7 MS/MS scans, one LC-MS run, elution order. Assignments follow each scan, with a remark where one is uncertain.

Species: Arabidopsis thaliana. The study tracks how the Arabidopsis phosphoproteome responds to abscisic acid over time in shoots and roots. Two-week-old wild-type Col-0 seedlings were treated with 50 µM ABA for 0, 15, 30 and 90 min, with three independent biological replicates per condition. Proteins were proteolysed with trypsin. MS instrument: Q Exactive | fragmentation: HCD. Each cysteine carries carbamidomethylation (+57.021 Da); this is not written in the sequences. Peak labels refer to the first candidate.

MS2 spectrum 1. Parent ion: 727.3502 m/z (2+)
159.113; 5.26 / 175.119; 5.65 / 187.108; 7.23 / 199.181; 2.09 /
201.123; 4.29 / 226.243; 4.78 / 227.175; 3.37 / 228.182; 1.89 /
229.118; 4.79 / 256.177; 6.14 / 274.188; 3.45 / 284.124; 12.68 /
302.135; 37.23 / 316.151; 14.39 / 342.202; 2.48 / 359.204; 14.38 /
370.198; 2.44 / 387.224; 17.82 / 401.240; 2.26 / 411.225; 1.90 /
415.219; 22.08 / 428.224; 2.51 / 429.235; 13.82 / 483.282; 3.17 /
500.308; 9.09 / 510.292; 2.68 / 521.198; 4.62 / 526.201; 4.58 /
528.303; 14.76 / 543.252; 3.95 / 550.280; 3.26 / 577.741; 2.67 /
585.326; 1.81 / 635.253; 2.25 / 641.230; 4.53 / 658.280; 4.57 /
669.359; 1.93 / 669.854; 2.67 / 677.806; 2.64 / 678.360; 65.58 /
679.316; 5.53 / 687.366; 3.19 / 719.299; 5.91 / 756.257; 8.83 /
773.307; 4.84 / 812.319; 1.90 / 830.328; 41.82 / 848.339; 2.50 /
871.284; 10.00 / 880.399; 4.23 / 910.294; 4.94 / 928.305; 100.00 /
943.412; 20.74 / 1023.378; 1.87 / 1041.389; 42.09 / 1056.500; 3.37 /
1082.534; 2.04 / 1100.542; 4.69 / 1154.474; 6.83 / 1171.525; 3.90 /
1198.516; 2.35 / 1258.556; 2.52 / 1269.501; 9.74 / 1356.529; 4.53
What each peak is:
| m/z | ion |
|---|---|
| 678.360 | precursor-H3PO4++ |
| 256.177 | b2 |
| 175.119 | y1 |
| 1100.542 | y10-H3PO4 |
| 274.188 | y2 |
| 1198.516 | y10 |
| 1082.534 | b10-H3PO4 |
| 228.182 | a2 |
Ranking: {"RVPS[Phospho]TVAMEEVR": "55%", "RVPST[Phospho]VAMEEVR": "35%"}
These differ only in where the modification sits.

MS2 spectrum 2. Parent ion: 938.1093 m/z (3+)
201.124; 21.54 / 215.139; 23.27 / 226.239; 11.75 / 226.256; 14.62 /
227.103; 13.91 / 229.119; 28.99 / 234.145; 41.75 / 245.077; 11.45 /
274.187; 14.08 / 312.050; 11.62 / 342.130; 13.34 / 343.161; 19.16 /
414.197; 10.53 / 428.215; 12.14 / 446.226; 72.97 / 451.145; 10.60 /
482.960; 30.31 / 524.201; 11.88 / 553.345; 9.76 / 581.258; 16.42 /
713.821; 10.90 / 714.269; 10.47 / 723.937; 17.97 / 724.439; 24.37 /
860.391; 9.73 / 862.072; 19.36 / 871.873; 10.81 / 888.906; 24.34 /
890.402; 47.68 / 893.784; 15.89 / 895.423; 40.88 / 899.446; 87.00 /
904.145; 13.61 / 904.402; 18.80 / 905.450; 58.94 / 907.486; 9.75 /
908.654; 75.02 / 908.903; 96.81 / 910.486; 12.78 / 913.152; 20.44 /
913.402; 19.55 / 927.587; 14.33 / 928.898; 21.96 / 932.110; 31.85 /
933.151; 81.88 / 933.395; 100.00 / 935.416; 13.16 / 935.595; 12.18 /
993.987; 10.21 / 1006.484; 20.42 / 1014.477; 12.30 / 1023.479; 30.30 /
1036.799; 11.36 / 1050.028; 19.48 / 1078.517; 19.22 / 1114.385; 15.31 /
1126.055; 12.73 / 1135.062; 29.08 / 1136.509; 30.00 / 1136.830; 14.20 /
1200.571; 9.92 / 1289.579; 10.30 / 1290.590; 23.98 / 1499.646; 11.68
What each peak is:
| m/z | ion |
|---|---|
| 446.226 | y4 |
| 905.450 | precursor-H3PO4+++ |
| 234.145 | y2 |
| 895.423 | b16++ |
| 932.110 | precursor-H2O+++ |
| 1023.479 | y9 |
| 1135.062 | b21-H3PO4++ |
| 229.119 | b2 |
| 201.124 | a2 |
| 1050.028 | b19++ |
| 862.072 | y23+++ |
| 343.161 | b3 |
| 1014.477 | b9 |
| 428.215 | y4-H2O |
| 713.821 | y12++ |
| 414.197 | b4 |
| 714.269 | y6 |
| 1289.579 | y11 |
Ranking: {"VENAKDEVEISATHHEPVIST[Phospho]PDSK": "60%", "VENAKDEVEISATHHEPVIS[Phospho]TPDSK": "30%"}
These differ only in where the modification sits.

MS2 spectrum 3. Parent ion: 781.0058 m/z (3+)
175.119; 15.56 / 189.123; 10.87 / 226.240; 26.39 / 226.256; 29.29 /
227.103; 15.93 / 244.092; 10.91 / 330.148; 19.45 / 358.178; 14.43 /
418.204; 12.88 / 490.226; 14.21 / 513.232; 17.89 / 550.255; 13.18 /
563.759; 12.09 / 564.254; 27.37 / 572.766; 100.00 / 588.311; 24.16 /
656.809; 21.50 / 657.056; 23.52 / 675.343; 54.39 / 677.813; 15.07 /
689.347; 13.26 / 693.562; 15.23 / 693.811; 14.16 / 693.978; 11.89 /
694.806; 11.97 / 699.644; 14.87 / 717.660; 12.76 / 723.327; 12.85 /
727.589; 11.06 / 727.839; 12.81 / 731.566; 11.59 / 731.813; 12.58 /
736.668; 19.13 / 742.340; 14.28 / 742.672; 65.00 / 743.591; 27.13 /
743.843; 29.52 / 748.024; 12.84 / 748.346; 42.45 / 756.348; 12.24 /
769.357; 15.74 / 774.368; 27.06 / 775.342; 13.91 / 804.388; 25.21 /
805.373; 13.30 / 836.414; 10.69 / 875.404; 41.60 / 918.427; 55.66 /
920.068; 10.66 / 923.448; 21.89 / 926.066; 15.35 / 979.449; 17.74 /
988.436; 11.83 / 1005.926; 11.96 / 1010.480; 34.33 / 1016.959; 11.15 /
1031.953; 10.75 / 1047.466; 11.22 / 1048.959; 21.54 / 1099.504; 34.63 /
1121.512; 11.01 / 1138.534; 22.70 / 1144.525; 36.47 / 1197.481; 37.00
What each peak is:
| m/z | ion |
|---|---|
| 572.766 | y10++ |
| 918.427 | y8 |
| 675.343 | y6 |
| 748.346 | precursor-H3PO4+++ |
| 1197.481 | b10 |
| 1144.525 | y10 |
| 1099.504 | b10-H3PO4 |
| 564.254 | y10-NH3++ |
| 804.388 | y7 |
| 588.311 | y5 |
| 175.119 | y1 |
| 550.255 | b10-H3PO4++ |
| 418.204 | y3 |
| 563.759 | y10-H2O++ |
| 1005.926 | y17++ |
| 1047.466 | y9 |
Ranking: {"SDKPLNYS[Phospho]PDPENESGINER": "80%", "S[Phospho]DKPLNYSPDPENESGINER": "5%"}
These differ only in where the modification sits.

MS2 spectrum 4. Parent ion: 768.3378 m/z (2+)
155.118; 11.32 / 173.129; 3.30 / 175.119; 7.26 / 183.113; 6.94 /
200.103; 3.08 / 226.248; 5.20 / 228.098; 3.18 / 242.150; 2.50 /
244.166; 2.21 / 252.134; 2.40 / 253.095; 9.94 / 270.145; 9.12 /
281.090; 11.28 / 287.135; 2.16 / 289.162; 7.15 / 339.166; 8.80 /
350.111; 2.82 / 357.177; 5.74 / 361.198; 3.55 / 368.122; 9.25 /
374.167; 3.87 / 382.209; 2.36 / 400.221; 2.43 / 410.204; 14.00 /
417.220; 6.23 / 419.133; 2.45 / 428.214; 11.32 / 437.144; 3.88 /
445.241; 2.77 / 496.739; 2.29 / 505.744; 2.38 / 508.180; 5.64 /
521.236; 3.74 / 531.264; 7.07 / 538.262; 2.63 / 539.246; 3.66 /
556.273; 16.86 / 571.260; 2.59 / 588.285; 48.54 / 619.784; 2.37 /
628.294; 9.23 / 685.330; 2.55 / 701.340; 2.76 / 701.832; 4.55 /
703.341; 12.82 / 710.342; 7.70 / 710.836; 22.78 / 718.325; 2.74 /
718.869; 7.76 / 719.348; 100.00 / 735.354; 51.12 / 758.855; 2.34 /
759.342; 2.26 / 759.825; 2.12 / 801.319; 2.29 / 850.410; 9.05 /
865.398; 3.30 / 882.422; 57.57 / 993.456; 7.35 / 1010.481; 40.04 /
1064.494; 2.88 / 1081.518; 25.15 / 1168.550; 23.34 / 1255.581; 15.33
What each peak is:
| m/z | ion |
|---|---|
| 719.348 | precursor-H3PO4++ |
| 882.422 | y7 |
| 735.354 | y6 |
| 588.285 | y5 |
| 1010.481 | y8 |
| 1081.518 | y9 |
| 1168.550 | y10 |
| 556.273 | b6-H3PO4 |
| 1255.581 | y11 |
| 703.341 | b7-H3PO4 |
| 428.214 | b5-H3PO4 |
| 281.090 | b2 |
| 253.095 | a2 |
| 368.122 | b3 |
| 628.294 | y11++ |
| 270.145 | b3-H3PO4 |
| 850.410 | b8-H3PO4 |
| 993.456 | y8-NH3 |
| 175.119 | y1 |
| 289.162 | y2 |
| 531.264 | y4 |
| 183.113 | b2-H3PO4 |
| 417.220 | y3 |
| 357.177 | b4-H3PO4 |
| 508.180 | b5-H2O |
| 437.144 | b4-H2O |
| 374.167 | int(SSAQ) |
| 865.398 | y7-NH3 |
| 200.103 | int(AQ) |
| 1064.494 | y9-NH3 |
| 350.111 | b3-H2O |
| 718.325 | y6-NH3 |
| 571.260 | y5-NH3 |
| 505.744 | y8++ |
| 619.784 | y11-NH3++ |
| 801.319 | b7 |
| 287.135 | int(SAQ) |
| 759.825 | precursor-NH3++ |
Ranking: {"S[Phospho]ISSAQFFGNQNR": "99%"}

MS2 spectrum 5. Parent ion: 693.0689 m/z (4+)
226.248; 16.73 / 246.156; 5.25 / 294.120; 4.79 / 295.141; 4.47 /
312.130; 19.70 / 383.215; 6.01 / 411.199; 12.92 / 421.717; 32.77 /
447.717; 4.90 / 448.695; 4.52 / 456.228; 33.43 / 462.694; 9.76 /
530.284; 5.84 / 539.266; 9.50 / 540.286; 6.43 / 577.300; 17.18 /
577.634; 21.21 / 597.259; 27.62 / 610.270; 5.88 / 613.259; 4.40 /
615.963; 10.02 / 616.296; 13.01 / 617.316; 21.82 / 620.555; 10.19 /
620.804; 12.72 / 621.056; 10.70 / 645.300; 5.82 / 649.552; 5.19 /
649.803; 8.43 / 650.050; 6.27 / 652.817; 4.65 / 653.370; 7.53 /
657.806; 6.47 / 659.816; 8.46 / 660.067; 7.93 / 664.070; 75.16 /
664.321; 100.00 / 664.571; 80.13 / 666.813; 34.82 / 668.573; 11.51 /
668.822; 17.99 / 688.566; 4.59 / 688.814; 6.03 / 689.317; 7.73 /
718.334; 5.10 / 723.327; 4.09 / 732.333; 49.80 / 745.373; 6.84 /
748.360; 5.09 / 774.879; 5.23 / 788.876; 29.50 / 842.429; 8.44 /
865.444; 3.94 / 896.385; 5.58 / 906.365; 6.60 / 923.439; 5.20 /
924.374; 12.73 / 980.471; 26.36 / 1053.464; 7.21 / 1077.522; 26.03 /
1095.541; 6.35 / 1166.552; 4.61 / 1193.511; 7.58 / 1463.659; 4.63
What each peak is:
| m/z | ion |
|---|---|
| 732.333 | b14++ |
| 666.813 | b13++ |
| 456.228 | y8-H3PO4++ |
| 421.717 | y7++ |
| 788.876 | b15++ |
| 597.259 | y10++ |
| 617.316 | y5 |
| 312.130 | b3 |
| 668.822 | precursor-H3PO4++++ isotope |
| 616.296 | y16+++ isotope |
| 411.199 | b4 |
| 924.374 | b9 |
| 668.573 | precursor-H3PO4++++ |
| 615.963 | y16+++ |
| 462.694 | b9++ |
| 842.429 | y7 |
| 649.803 | y23++++ isotope |
| 1193.511 | y10 |
| 653.370 | int(PPTLMI) |
| 745.373 | y6 |
| 906.365 | b9-H2O |
| 657.806 | b13-H2O++ |
| 540.286 | int(PPTLM) |
| 1095.541 | y10-H3PO4 |
| 650.050 | y23++++ 2nd isotope |
| 688.814 | precursor-NH3++++ |
| 383.215 | y3 |
| 610.270 | b12++ |
| 530.284 | y4 |
| 896.385 | a9 |
| 246.156 | y2 |
| 923.439 | y16++ |
| 649.552 | y23++++ |
| 294.120 | b3-H2O |
| 1463.659 | b14 |
| 688.566 | precursor-H2O++++ |
| 613.259 | b6 |
| 723.327 | b14-H2O++ |
Ranking: {"SSHVSDSSHPPTLMIPSS[Phospho]PQSFHAR": "98%"}

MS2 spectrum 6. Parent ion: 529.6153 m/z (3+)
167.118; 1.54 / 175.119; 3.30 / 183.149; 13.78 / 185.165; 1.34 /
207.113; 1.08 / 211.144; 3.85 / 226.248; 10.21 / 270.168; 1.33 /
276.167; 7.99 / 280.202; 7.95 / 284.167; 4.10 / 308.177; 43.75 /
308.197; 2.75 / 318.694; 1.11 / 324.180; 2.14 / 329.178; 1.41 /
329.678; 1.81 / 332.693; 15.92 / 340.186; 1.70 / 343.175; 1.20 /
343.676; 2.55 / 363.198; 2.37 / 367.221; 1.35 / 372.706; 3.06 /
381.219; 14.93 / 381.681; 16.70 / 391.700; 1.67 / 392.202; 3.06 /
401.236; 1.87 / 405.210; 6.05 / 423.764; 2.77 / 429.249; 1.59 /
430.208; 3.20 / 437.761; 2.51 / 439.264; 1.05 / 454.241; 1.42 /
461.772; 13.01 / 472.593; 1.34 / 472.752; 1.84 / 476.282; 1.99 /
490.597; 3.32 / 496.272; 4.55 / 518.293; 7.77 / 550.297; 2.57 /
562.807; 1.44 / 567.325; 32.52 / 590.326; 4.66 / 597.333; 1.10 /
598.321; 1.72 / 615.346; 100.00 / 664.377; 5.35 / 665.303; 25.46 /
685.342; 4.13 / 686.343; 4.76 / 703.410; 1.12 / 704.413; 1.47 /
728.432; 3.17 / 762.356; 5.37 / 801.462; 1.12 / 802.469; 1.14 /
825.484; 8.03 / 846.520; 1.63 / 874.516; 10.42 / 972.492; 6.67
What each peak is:
| m/z | ion |
|---|---|
| 615.346 | y5 |
| 308.177 | y5++ |
| 567.325 | b5-H3PO4 |
| 665.303 | b5 |
| 381.681 | b6++ |
| 332.693 | b6-H3PO4++ |
| 381.219 | b7-H3PO4++ |
| 183.149 | int(LP-CO) |
| 461.772 | y8++ |
| 874.516 | b8-H3PO4 |
| 825.484 | y7 |
| 276.167 | y2 |
| 518.293 | y4 |
| 972.492 | b8 |
| 405.210 | y3 |
| 762.356 | b6 |
| 664.377 | b6-H3PO4 |
| 284.167 | b5-H3PO4++ |
| 211.144 | int(LP) |
| 175.119 | y1 |
| 430.208 | b7++ |
| 728.432 | y6 |
| 308.197 | int(LPP) |
| 437.761 | b8-H3PO4++ |
| 598.321 | y5-NH3 |
| 340.186 | int(PLE) |
| 454.241 | b4-H3PO4 |
| 597.333 | y5-H2O |
Ranking: {"KQQS[Phospho]LPPIPLETR": "99%"}

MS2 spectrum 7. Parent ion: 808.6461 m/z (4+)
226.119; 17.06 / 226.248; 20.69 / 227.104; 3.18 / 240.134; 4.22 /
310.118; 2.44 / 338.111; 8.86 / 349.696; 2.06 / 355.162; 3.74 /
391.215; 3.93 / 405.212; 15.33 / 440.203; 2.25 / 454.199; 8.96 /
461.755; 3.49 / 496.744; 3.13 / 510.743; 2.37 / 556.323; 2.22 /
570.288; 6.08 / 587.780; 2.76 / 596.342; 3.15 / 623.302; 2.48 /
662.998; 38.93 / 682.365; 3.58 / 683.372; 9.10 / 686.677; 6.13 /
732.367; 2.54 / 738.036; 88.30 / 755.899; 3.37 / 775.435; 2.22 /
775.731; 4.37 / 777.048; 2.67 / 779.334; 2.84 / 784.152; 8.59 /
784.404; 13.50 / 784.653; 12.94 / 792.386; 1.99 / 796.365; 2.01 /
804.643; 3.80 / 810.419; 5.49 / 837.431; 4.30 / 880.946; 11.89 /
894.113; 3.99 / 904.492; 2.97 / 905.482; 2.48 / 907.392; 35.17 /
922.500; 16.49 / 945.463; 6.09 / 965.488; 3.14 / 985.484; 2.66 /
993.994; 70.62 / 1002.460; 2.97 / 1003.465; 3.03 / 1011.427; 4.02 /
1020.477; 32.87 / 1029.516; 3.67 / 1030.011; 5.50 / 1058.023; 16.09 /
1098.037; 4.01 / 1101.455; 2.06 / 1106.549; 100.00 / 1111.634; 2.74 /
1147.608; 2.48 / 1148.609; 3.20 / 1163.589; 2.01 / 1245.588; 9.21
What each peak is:
| m/z | ion |
|---|---|
| 1106.549 | y19++ |
| 738.036 | y19+++ |
| 993.994 | y16++ |
| 662.998 | y16+++ |
| 907.392 | b8 |
| 1020.477 | b9 |
| 226.119 | int(PGA) |
| 922.500 | b9-H3PO4 |
| 1058.023 | y18++ |
| 405.212 | b8-H3PO4++ |
| 784.404 | precursor-H3PO4++++ isotope |
| 784.653 | precursor-H3PO4++++ 2nd isotope |
| 880.946 | y14++ |
| 1245.588 | b12 |
| 454.199 | b8++ |
| 338.111 | b3 |
| 784.152 | precursor-H3PO4++++ |
| 686.677 | y17+++ |
| 945.463 | y15++ |
| 1030.011 | y17++ isotope |
| 775.731 | y20+++ |
| 837.431 | y13++ |
| 240.134 | b3-H3PO4 |
| 1098.037 | y19-NH3++ |
| 355.162 | int(PEQ) |
| 1029.516 | y17++ |
| 682.365 | y11++ |
| 461.755 | b9-H3PO4++ |
| 755.899 | y12++ |
| 1148.609 | b12-H3PO4 isotope |
| 227.104 | int(PE) |
| 965.488 | y25+++ |
| 1003.465 | b18++ |
| 1002.460 | b9-H2O |
| 779.334 | b7 |
| 587.780 | b11++ |
| 1111.634 | y9 |
| 985.484 | y16-NH3++ |
| 1147.608 | b12-H3PO4 |
| 623.302 | b12++ |
| 310.118 | a3 |
| 510.743 | b9++ |
| 556.323 | y9++ |
Ranking: {"S[Phospho]GISKPEQIPGAPESYFHDRPIITQNNR": "90%", "SGIS[Phospho]KPEQIPGAPESYFHDRPIITQNNR": "5%"}
These differ only in where the modification sits.